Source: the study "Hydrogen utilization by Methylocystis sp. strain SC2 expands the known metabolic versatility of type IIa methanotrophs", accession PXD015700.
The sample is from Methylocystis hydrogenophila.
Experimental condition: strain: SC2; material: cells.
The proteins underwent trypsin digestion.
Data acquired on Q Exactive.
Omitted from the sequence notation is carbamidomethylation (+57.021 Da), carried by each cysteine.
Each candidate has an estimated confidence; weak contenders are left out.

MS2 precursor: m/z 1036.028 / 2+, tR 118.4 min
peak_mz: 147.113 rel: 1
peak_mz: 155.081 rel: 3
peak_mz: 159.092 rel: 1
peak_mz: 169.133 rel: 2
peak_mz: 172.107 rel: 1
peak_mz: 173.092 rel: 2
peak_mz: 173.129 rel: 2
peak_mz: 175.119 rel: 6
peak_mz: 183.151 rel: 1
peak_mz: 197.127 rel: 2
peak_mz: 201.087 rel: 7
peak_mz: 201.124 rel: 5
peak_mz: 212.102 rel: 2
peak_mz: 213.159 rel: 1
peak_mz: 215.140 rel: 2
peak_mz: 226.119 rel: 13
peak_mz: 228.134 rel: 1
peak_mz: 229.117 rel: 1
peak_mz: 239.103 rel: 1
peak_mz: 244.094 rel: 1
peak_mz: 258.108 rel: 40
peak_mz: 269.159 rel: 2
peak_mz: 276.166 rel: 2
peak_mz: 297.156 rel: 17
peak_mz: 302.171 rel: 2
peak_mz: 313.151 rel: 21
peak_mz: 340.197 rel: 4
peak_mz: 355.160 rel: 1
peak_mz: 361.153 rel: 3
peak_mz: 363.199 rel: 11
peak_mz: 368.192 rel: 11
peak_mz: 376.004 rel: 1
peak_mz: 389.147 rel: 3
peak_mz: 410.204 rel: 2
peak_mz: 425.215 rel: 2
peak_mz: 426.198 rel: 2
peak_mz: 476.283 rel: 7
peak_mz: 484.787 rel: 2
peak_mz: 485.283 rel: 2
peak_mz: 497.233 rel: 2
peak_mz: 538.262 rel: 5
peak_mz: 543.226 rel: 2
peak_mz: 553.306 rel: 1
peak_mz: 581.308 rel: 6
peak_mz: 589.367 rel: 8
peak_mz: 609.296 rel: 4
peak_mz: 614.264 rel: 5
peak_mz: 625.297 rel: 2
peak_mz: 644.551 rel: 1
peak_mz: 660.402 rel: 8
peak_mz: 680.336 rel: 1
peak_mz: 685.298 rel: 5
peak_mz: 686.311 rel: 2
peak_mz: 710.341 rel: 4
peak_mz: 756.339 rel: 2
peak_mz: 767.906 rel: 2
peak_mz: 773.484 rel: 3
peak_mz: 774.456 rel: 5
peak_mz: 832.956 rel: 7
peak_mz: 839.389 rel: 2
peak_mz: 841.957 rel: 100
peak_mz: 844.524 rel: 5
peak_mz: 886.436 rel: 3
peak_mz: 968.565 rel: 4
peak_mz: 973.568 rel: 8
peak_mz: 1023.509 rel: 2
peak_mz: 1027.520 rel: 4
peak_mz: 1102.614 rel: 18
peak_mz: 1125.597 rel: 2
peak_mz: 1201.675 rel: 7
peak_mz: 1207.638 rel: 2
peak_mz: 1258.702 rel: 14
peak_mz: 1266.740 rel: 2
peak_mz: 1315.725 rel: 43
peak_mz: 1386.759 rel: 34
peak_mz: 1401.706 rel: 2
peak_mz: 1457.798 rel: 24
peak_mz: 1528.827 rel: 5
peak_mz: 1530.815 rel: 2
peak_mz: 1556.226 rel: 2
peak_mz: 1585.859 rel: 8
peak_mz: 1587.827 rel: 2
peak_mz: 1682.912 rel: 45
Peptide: AEGMPGAAAGGVEEALALLSTR
ID confidence: 0.99
Lower-ranked matches: none
Formula: C87H147N25O31S; Calculated mass: 2070.0416 Da; Backbone bonds with an ion: 20 of 21; Protein match: Bifunctional folylpolyglutamate synthase/dihydrofolate synthase (F7D13_12625, A0ABX6EJ57)
Interpreted peaks: y18++ (841.957), y18+ (1682.912), y13+ (1315.725), b3+ (258.108), y14+ (1386.759), y15+ (1457.798), y10+ (1102.614), internal-PGAA (297.156), y12+ (1258.702), internal-PGA (226.119), y3+ (363.199), internal-PGAAA (368.192), y17+ (1585.859), y9+ (973.568), y5+ (589.367), y6+ (660.402), y11+ (1201.675), b2+ (201.087), y4+ (476.283), y18-H2O++ (832.956), y1+ (175.119), internal-LS (201.124), y16+ (1528.827), y8+ (844.524), b7+ (614.264), b8+ (685.298), precursor-NH3++ (1027.520), a4+ (361.153), internal-PG (155.081), y7+ (773.484), b4+ (389.147), a2+ (173.092), internal-PGAAAG (425.215), b6+ (543.226), b9+ (756.339), internal-LS-CO (173.129), y2+ (276.166), internal-LST (302.171), internal-VE (229.117)